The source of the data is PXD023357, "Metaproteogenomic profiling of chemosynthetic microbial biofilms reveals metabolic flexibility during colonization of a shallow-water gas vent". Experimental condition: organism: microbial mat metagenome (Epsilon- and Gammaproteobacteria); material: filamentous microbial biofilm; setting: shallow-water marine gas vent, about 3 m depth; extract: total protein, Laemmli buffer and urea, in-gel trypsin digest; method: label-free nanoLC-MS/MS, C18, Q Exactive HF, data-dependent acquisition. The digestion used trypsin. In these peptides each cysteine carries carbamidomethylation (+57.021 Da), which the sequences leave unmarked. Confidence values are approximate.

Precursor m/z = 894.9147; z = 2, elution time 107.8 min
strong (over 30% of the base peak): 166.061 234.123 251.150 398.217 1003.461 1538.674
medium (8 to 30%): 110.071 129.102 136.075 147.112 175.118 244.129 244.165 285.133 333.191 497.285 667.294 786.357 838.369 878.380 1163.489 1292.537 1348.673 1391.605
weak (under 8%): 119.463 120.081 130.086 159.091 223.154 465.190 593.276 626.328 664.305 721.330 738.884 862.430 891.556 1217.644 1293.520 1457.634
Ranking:
1. IHFVECPANGAMEWK [0.99]
Modifications: only the fixed ones
Theoretical neutral mass: 1787.8123 Da
Error: +1.4 ppm
Explained intensity: 67%
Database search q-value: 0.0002
Precursor neutral mass: 1787.815 Da
Order not fixed by the main ion series: P7-N9, M12-E13
Annotated peaks: y1 at 147.112 | y2 at 333.191 | y4 at 593.276 | y5 at 664.305 | y6 at 721.330 | y9 at 1003.461 | y10 at 1163.489 | y11 at 1292.537 | y12 at 1391.605 | y13 at 1538.674 | y14 2+ at 838.369 | b2 at 251.150 | b3 at 398.217 | b4 at 497.285 | b5 at 626.328 | b6 at 786.357 | y1-H2O at 129.102 | y1-NH3 at 130.086 | a2 at 223.154 | internal HF at 285.133 | imm. H at 110.071 | imm. F at 120.081 | imm. W at 159.091